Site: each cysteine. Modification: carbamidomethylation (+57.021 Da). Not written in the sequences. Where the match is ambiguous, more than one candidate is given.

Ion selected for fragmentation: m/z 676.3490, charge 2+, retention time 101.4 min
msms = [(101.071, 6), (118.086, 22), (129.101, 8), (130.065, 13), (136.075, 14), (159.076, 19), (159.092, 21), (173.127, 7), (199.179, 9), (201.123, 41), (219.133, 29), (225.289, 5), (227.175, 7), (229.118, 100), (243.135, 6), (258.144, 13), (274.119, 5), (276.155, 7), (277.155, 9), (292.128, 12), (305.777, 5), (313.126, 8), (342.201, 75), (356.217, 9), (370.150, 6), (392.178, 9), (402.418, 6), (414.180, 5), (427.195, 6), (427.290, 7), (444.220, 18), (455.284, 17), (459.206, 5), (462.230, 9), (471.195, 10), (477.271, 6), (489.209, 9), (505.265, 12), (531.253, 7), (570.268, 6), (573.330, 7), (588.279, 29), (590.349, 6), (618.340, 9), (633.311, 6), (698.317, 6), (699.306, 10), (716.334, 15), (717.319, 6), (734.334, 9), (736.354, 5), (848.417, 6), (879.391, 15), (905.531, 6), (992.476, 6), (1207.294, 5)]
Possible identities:
- VEILYQGSWGTV - very high, 99%
Monoisotopic mass: 1350.6820 Da
Precursor error: +1.1 ppm
Matched intensity: 76%
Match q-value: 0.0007
Source protein: Scavenger receptor cysteine-rich domain-containing protein DMBT1 (Dmbt1, Q60997)
Measured neutral mass: 1350.683 Da
Specificity: one end was not made by the enzyme
What each peak is: 101.07: imm. Q, 118.09: y1, 136.08: imm. Y, 159.08: int(GT), 159.09: imm. W, 199.18: int(IL-CO), 201.12: a2, 219.13: y2, 227.18: int(IL), 229.12: b2, 243.14: int(EI), 258.14: y3-H2O, 274.12: int(SW), 276.16: y3, 277.16: int(LY), 292.13: int(YQ), 342.20: b3, 356.22: int(EIL), 427.29: a4, 444.22: y4-H2O, 455.28: b4, 462.23: y4, 531.25: y5-H2O, 588.28: y6-H2O, 590.35: a5, 618.34: b5, 716.33: y7-H2O, 717.32: y7-NH3, 734.33: y7, 879.39: y8-H2O, 992.48: y9-H2O

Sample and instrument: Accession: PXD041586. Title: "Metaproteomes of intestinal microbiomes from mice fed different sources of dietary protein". Proteolysis: trypsin. Instrument: Q Exactive HF, HCD.